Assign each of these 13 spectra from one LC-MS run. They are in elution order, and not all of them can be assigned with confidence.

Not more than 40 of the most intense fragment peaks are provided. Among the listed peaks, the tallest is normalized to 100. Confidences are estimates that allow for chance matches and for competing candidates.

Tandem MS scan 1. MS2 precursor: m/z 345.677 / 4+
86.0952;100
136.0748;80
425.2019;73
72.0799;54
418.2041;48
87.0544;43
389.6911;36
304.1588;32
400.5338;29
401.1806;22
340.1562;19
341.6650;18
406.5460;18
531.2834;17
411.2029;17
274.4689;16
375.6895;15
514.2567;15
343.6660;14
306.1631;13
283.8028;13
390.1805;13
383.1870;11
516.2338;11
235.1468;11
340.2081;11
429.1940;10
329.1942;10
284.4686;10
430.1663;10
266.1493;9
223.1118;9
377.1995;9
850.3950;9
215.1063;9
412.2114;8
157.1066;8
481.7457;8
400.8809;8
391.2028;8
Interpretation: YSGPHHVALNER
Estimated confidence: confident
Competing matches: none close
Mods: none
Fragment assignments:
ion	m/z
imm L/I	86.10
imm Y	136.07
b8++	425.20
imm V	72.08
y3	418.20
imm N	87.05
b7++	389.69
y2	304.16
y3-NH3	401.18
b6++	340.16
y4	531.28
y4-NH3	514.26
b8+++	283.80
y4++	266.15
a2	223.11
y10+++	377.20
y1-H2O	157.11
b9++	481.75

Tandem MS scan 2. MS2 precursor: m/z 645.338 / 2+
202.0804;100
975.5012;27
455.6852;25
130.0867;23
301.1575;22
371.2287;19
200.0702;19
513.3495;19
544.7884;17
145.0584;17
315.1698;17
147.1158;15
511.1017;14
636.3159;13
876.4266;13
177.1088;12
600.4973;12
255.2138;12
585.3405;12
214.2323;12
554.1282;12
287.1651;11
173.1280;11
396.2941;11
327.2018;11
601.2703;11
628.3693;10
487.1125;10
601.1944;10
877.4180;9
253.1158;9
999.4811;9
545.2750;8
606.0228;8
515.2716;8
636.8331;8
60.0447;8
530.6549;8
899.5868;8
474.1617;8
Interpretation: SGGLVEDDEKLK
Estimated confidence: fairly confident
Competing matches: none close
Mods: none
Fragment assignments:
ion	m/z
b3	202.08
y8	975.50
y1-NH3	130.09
internal EKL	371.23
y9++	544.79
b2	145.06
b4	315.17
parent-H2O++	636.32
y7	876.43
internal GGLV	327.20
a1	60.04

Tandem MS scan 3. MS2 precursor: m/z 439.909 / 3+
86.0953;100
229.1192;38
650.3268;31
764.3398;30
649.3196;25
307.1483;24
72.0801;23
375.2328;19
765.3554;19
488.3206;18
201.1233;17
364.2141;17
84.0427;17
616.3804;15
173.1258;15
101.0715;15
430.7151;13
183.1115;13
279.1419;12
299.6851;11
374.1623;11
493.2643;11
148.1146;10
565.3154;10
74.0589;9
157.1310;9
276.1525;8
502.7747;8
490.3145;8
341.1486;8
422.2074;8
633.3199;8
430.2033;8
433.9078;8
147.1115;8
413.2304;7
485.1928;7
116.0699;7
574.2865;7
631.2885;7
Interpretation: VTNTGTGAQLTVR
Estimated confidence: fairly confident
Competing matches: none close
Mods: none
Fragment assignments:
ion	m/z
imm L/I	86.10
imm V	72.08
y3	375.23
y4	488.32
b2	201.12
y7-NH3++	364.21
y5	616.38
a2	173.13
imm Q	101.07
b2-H2O	183.11
y5-H2O++	299.69
imm T	74.06
parent-H2O+++	433.91
b6	574.29

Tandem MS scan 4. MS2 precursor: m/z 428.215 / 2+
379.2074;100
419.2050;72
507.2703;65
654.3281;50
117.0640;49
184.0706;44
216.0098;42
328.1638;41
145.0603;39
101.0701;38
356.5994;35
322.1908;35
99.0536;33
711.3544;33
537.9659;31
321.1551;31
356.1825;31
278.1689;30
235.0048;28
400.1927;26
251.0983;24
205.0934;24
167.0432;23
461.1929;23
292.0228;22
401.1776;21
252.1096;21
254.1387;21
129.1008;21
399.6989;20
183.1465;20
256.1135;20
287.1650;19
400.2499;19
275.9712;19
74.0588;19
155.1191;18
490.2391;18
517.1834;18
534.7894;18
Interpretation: GSGFQGFR
Estimated confidence: fairly confident
Competing matches: none close
Mods: none
Fragment assignments:
ion	m/z
y3	379.21
parent-H2O++	419.21
y4	507.27
y5	654.33
a2	117.06
b3-H2O	184.07
b2	145.06
imm Q	101.07
y2	322.19
y6	711.35
y6++	356.18
y4++	254.14
y7++	399.70
y4-NH3	490.24

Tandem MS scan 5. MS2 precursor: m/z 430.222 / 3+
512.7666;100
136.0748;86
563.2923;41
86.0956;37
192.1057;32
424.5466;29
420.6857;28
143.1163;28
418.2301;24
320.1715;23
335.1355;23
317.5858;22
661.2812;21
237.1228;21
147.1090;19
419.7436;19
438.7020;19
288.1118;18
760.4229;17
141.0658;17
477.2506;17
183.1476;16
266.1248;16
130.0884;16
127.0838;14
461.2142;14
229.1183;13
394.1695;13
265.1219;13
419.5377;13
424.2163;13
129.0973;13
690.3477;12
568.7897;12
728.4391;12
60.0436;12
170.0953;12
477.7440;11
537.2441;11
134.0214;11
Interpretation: YTADLSDKFTK
Estimated confidence: fairly confident
Competing matches: none close
Mods: none
Fragment assignments:
ion	m/z
y9++	512.77
imm Y	136.07
y10++	563.29
imm L/I	86.10
parent-NH3+++	424.55
a2	237.12
y7++	419.74
b8-H2O++	438.70
y8++	477.25
y1-NH3	130.09
internal DL	229.12
b2	265.12
parent-H2O+++	424.22
imm S	60.04

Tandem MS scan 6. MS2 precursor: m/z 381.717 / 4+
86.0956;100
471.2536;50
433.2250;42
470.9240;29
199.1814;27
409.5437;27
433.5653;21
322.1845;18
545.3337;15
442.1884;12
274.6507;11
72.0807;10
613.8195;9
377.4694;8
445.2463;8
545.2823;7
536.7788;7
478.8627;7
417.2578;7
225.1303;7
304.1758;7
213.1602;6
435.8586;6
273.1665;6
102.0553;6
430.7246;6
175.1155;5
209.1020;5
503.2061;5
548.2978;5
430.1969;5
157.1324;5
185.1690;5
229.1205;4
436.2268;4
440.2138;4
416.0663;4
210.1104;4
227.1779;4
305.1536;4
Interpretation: LLAHLVEAEMNKR
Estimated confidence: fairly confident
Competing matches: none close
Mods: none
Fragment assignments:
ion	m/z
imm L/I	86.10
y11+++	433.23
y12+++	470.92
a2	199.18
y10+++	409.54
internal LAH	322.18
y4++	274.65
imm V	72.08
y10++	613.82
y9++	545.28
y9-NH3++	536.78
y3	417.26
internal LV	213.16
imm E	102.06
y1	175.12
internal AH	209.10
y4	548.30
b2	227.18

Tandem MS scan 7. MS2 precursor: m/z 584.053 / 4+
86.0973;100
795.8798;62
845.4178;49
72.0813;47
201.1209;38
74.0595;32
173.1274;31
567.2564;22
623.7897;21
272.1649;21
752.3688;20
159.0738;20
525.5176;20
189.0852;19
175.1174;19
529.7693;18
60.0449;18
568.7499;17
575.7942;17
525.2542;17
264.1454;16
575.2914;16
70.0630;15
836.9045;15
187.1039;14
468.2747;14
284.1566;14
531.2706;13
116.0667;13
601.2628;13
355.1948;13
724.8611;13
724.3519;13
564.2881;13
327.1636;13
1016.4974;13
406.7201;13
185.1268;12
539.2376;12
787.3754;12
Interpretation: LSTASAIVSGTVLGTHDDNRYR
Estimated confidence: fairly confident
Competing matches: none close
Mods: none
Fragment assignments:
ion	m/z
imm L/I	86.10
y14++	795.88
y15++	845.42
imm V	72.08
b2	201.12
imm T	74.06
a2	173.13
y9++	567.26
y10++	623.79
y13++	752.37
internal AS	159.07
internal ST	189.09
y1	175.12
imm S	60.04
y15-NH3++	836.90
b3-H2O	284.16
b6	531.27
b4-H2O	355.19
y19++	1016.50
internal AI	185.13
y14-NH3++	787.38

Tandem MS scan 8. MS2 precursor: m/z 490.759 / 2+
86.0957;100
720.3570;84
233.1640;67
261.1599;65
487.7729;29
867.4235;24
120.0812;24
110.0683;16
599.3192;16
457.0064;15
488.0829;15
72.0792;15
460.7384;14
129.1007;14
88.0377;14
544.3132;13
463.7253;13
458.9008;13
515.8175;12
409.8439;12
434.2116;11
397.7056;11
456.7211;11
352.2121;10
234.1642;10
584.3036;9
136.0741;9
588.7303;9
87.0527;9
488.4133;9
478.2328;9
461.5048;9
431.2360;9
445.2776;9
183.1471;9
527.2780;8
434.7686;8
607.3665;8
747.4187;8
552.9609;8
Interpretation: LFELMAEK
Estimated confidence: fairly confident
Competing matches: none close
Mods: none
Fragment assignments:
ion	m/z
imm L/I	86.10
y6	720.36
a2	233.16
b2	261.16
y7	867.42
imm F	120.08
y1-H2O	129.10
y7++	434.21
y4	478.23

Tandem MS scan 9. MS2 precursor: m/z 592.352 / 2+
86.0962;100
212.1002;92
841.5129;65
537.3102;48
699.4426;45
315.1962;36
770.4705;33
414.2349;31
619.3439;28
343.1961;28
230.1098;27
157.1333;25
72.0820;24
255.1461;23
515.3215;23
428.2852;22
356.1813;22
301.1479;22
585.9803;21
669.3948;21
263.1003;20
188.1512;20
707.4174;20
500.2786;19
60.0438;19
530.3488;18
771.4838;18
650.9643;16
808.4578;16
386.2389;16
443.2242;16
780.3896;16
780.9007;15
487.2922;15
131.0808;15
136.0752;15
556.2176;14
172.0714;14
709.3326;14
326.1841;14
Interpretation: ASAIAAALSAPLK
Estimated confidence: fairly confident
Competing matches: none close
Mods: none
Fragment assignments:
ion	m/z
imm L/I	86.10
b3-H2O	212.10
y9	841.51
y7	699.44
y8	770.47
b5	414.23
b4	343.20
b3	230.11
y5	515.32
y4	428.29
b8	669.39
imm S	60.04
a5	386.24
a2	131.08

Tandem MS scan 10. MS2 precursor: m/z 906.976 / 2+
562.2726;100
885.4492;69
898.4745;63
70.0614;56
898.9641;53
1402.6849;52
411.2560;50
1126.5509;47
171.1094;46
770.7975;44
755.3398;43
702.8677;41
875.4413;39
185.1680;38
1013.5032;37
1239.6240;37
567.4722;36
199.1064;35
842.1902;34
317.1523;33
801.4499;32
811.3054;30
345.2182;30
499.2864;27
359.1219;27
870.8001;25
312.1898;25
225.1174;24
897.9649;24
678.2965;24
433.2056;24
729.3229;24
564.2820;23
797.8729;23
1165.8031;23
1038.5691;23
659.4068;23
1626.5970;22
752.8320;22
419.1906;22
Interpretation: TPLVYLNHVVDGC(+57.02)VAR
Estimated confidence: confident
Competing matches: none close
Mods: carbamidomethylation on C13
Fragment assignments:
ion	m/z
y5	562.27
parent-NH3++	898.47
y12	1402.68
b4	411.26
y10	1126.55
a2	171.11
y8	875.44
y11	1239.62
b2	199.11
b7	801.45
y3	345.22
b3	312.19
parent-H2O++	897.96

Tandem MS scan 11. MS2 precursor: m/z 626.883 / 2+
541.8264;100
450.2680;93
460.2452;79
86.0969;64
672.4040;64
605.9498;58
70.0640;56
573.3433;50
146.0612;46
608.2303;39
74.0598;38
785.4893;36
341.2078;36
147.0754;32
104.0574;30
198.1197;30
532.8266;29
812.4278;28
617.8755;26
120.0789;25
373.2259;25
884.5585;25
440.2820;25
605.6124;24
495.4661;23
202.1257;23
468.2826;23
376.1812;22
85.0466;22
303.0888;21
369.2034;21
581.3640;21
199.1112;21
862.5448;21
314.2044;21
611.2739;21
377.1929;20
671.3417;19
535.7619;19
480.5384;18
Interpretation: LGPTVLVLSPTR
Estimated confidence: confident
Competing matches: none close
Mods: none
Fragment assignments:
ion	m/z
y10++	541.83
b5-H2O	450.27
y4	460.25
imm L/I	86.10
y6	672.40
imm P	70.06
y5	573.34
imm T	74.06
y7	785.49
y10-H2O++	532.83
parent-H2O++	617.88
y3	373.23
y8	884.56
b5	468.28
b6	581.36
b9-H2O	862.54

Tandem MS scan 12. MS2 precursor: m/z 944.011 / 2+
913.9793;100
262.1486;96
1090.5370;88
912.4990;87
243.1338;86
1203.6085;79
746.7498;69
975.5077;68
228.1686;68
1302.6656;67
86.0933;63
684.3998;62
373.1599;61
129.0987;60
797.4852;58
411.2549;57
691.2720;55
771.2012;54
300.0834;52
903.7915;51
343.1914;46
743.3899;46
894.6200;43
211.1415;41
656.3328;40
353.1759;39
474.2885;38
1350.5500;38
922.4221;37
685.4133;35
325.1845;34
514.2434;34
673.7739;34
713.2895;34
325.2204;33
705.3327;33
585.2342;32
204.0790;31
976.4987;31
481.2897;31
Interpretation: VKDELVLDGSDIELVSR
Estimated confidence: fairly confident
Competing matches: none close
Mods: none
Fragment assignments:
ion	m/z
y2	262.15
y10	1090.54
b8	912.50
y11	1203.61
y9	975.51
b2	228.17
y12	1302.67
imm L/I	86.09
b6	684.40
b7	797.49
b3	343.19
b2-NH3	211.14
b3-H2O	325.18

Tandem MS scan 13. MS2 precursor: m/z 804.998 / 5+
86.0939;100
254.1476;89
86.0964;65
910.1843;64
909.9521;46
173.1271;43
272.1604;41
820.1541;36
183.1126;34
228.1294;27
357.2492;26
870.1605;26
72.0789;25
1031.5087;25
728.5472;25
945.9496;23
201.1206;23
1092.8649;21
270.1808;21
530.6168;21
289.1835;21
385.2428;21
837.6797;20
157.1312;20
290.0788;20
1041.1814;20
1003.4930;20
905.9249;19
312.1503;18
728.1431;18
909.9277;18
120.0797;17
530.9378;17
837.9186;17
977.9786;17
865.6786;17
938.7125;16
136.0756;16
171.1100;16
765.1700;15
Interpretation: ISALC(+57.02)EAGVIYVMTHDSIGLGEDGPTHQPIEHLASFR
Estimated confidence: tentative
Competing matches: none close
Fragment assignments:
ion	m/z
b3-H2O	254.15
imm L/I	86.10
a2	173.13
b3	272.16
b2-H2O	183.11
a4	357.25
imm V	72.08
y17++	945.95
b2	201.12
y30+++	1092.86
internal GVI	270.18
y14+++	530.62
b4	385.24
imm F	120.08
imm Y	136.08

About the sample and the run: The biological source of the sample is Morus alba. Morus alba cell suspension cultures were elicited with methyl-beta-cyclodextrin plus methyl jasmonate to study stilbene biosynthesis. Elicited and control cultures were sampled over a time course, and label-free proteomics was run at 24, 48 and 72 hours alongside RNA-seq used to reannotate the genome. Sample conditions: material: suspension culture cells; extract: total protein, phenol extraction, tryptic digest; treatment: control (unelicited); time: 24 h. Digest: trypsin. Spectra were recorded on 6550 iFunnel Q-TOF LC/MS using CID fragmentation.